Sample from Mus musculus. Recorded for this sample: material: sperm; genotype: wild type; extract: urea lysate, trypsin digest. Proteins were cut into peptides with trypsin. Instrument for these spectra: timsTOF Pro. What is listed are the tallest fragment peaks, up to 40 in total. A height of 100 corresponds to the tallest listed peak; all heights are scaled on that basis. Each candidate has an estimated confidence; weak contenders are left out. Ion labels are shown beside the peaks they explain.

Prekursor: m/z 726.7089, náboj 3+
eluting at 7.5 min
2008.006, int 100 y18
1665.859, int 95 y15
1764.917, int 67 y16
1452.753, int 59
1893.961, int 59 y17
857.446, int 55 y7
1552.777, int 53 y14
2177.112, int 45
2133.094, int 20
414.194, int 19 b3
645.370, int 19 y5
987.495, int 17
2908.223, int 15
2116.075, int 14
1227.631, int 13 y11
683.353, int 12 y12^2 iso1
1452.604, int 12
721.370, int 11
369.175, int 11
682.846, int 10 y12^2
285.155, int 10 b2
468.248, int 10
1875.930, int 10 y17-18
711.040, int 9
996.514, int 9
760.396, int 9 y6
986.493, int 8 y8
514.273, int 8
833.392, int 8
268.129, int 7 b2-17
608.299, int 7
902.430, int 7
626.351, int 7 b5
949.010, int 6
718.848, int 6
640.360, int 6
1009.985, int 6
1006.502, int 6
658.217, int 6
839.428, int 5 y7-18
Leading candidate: [Carbamidomethyl]-LNEVITSHGAIEPDKDNIR
Posterior probability: 80%